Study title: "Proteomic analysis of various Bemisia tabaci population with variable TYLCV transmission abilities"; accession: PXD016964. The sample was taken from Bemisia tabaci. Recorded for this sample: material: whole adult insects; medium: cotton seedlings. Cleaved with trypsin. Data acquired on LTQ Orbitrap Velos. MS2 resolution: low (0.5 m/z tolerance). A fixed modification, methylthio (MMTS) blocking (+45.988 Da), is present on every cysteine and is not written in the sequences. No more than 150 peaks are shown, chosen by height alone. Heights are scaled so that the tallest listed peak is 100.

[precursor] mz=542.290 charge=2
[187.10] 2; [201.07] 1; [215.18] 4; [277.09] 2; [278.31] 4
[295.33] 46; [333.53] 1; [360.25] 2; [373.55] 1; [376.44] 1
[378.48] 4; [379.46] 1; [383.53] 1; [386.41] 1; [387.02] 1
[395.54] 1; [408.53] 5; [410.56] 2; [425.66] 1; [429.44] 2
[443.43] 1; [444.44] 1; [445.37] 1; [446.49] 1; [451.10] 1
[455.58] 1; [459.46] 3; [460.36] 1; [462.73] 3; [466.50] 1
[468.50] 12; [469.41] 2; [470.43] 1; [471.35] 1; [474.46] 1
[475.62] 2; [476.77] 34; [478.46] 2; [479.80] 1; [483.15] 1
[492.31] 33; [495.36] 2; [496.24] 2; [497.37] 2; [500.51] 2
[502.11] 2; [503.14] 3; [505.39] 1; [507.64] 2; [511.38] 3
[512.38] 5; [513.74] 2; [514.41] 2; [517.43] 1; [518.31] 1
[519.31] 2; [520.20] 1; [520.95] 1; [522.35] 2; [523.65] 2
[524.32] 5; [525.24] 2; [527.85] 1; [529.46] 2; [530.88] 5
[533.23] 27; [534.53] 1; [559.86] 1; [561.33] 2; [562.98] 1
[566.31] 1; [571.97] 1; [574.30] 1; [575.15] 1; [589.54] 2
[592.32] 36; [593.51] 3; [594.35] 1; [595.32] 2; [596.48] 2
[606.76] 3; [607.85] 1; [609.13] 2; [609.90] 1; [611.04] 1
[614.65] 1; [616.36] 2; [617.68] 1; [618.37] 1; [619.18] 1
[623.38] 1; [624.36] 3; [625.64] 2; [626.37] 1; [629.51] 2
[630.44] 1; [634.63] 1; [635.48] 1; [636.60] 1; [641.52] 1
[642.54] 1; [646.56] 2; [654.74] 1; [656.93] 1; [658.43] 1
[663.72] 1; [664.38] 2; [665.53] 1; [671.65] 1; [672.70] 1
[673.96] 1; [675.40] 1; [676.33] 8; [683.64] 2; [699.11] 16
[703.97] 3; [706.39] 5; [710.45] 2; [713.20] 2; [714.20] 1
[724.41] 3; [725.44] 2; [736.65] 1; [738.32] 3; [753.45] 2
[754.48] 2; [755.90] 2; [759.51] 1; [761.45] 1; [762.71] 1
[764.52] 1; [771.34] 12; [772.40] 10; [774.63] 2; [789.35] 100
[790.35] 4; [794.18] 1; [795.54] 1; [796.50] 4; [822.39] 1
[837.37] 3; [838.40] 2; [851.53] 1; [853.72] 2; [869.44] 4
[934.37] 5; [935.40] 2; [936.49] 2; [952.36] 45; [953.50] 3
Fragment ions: 295.33 = y2 +YL | 592.32 = y5 +PSI | 706.39 = y6 +N | 869.44 = y7 +Y | 215.18 = b2 +TL | 492.31 = b4 +YN | 676.33 = b6 +PS | 789.35 = b7 +I | 952.36 = b8 +Y | 277.09 = y2-H2O | 360.25 = b3-H2O | 771.34 = b7-H2O | 533.23 = parent-H2O++ | 593.51 = y5 13C | 790.35 = b7 13C | 953.50 = b8 13C
Leading candidate: TLYNPSIYL (confidence 0.99)
PTMs: none | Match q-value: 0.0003 | Observed mass: 1082.565 Da | Order not shown by the fragments: T1-L2, P5-S6